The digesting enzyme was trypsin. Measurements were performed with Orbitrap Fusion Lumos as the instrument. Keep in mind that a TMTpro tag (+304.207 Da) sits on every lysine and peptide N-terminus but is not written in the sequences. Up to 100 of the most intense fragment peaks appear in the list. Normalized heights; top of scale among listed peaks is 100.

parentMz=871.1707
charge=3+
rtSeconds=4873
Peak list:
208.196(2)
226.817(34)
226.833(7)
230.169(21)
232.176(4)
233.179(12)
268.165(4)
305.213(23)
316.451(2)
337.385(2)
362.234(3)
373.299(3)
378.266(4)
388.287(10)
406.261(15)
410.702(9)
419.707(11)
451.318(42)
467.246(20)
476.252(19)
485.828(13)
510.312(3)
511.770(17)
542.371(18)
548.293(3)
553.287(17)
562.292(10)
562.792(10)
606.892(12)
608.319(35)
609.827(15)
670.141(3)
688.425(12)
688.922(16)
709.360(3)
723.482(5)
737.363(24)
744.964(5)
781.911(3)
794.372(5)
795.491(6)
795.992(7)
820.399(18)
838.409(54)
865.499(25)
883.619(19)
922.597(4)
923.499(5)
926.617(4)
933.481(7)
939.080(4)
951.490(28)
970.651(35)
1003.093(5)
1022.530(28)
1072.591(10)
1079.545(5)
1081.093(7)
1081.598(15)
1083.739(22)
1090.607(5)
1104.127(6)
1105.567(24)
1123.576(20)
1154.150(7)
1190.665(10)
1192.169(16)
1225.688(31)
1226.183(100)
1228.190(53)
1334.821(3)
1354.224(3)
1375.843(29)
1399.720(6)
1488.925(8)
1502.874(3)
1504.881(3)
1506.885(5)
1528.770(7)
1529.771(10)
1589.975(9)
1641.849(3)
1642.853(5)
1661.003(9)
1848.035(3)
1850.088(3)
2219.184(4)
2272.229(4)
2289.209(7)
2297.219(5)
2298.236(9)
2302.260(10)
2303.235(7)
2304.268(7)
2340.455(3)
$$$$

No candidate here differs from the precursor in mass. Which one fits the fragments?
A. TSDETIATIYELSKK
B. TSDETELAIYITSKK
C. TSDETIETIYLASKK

(A)
Matched b and y ion counts: 25 for A, 10 for B and 12 for C.

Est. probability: 99%
Ions assigned:
838.409 b5
451.318 y1
970.651 y3
608.319 b3
1375.843 y6
1022.530 b7
951.490 b6
865.499 precursor-NH3³⁺
737.363 b4
1105.567 b8-H2O
305.213 intact tag
1083.739 y4
1123.576 b8
883.619 y2
542.371 y4²⁺
820.399 b5-H2O
688.922 y6²⁺ M+1
1081.598 b14²⁺ M+1
406.261 b1
485.828 y3²⁺
606.892 y5²⁺
688.425 y6²⁺
1529.771 b11 M+1
1072.591 b14-NH3²⁺
1589.975 y8
1661.003 y9
1488.925 y7
933.481 b6-H2O
1528.770 b11
795.992 y8²⁺ M+1
1081.093 b14²⁺
1399.720 b10
795.491 y8²⁺
744.964 y7²⁺
923.499 a6
1642.853 b12 M+1
378.266 a1
1641.849 b12